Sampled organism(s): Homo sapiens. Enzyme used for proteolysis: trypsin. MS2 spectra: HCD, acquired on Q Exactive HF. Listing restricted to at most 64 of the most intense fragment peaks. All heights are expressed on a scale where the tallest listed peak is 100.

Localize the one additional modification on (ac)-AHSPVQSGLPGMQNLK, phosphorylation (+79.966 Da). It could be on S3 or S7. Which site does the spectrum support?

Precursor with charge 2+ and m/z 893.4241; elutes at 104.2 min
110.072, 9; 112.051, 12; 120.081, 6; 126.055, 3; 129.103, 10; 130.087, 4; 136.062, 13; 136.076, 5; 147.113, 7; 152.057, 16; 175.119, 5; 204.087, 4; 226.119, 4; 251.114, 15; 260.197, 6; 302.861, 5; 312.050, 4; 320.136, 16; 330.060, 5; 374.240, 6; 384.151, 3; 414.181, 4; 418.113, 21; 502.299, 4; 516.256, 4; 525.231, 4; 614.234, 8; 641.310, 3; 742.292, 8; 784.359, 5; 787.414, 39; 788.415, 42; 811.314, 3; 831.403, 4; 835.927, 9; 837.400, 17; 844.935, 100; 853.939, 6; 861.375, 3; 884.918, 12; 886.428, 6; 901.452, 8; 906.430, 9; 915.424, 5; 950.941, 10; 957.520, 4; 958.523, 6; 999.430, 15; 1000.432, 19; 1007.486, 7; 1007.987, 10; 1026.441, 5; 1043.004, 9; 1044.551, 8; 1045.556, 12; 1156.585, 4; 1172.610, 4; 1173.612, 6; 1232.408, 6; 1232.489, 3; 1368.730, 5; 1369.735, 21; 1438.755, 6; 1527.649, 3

There is a fit between b_3 at 418.113, b_5 at 614.234 and b_6 at 742.292 and S3, and none between b_3 at 418.113, b_5 at 614.234 and b_6 at 742.292 and S7. Result: site S3, (ac)-AHS(ph)PVQSGLPGMQNLK.

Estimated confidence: very high
Fragment annotation: y_1 +K 147.113 | y_2 +L 260.197 | y_3 +N 374.240 | y_4 +Q 502.299 | y_7 +PGM 787.414 | y_9 +GL 957.520 | y_10 +S 1044.551 | y_11 +Q 1172.610 | y_13 +PV 1368.730 | b_2 +(ac)-AH 251.114 | b_3 +S(ph) 418.113 | b_5 +PV 614.234 | b_6 +Q 742.292 | b_9 +SGL 999.430 | y_1-H2O 129.103 | y_1-NH3 130.087 | b_3-H3PO4 320.136 | b_5-H3PO4 516.256 | b_7-H2O 811.314 | b_9-H3PO4 901.452 | int PGMQ 414.181 | int PGMQNL 641.310 | imm(H) 110.072